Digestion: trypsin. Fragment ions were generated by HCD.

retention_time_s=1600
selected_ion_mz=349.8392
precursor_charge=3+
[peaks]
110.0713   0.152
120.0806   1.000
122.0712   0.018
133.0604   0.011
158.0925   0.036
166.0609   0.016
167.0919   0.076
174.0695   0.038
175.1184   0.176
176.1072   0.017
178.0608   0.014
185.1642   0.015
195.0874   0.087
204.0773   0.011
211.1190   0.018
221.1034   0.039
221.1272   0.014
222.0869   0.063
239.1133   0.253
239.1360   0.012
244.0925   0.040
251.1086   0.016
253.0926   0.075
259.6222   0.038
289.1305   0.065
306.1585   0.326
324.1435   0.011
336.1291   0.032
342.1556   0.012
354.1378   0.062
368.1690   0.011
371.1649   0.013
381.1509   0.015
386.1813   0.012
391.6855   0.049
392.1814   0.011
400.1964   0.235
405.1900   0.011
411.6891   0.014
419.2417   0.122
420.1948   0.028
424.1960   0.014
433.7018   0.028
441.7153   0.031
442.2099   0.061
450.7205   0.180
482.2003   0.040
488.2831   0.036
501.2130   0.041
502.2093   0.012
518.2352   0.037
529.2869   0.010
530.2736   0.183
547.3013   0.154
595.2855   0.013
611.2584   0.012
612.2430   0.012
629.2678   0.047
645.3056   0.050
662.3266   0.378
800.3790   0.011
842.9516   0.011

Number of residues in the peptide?
The peptide has 8 residues.

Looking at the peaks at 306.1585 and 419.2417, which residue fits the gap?
Here the gap is 113.0832, a match for leucine or isoleucine (L/I) with its residue mass of 113.0841.

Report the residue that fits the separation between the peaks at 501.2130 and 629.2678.
The gap comes to 128.0548. The residue that fits is glutamine (Q), residue mass 128.0586.

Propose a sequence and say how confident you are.
1. FTHDQIMR, probability 99%

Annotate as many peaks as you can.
{"175.1184": "y1 +R", "306.1585": "y2 +M", "419.2417": "y3 +I", "547.3013": "y4 +Q", "662.3266": "y5 +D", "400.1964": "y6^2 +H", "450.7205": "y7^2 +T", "386.1813": "b3 +FTH", "501.2130": "b4 +D", "251.1086": "b4^2", "629.2678": "b5 +Q", "158.0925": "y1-NH3", "289.1305": "y2-NH3", "529.2869": "y4-H2O", "530.2736": "y4-NH3", "645.3056": "y5-NH3", "391.6855": "y6-NH3^2", "441.7153": "y7-H2O^2", "442.2099": "y7-NH3^2", "368.1690": "b3-H2O", "611.2584": "b5-H2O", "612.2430": "b5-NH3", "221.1272": "a2", "211.1190": "int(TH-CO)", "221.1034": "int(TH-H2O)", "239.1133": "int(TH)", "244.0925": "int(DQ)", "253.0926": "int(HD)", "336.1291": "int(THD-H2O)", "354.1378": "int(THD)", "381.1509": "int(HDQ)", "482.2003": "int(THDQ)", "110.0713": "immonium H", "120.0806": "immonium F"}

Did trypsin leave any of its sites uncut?
Zero.

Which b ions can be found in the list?
b3, b4 and b5.

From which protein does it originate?
Akirin-1 (AKIRIN1, Q9H9L7), residues 174 to 181; number of other genes with the same peptide: 1.

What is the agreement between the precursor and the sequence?
Theoretical m/z = 349.8395, thus error = -0.9 ppm.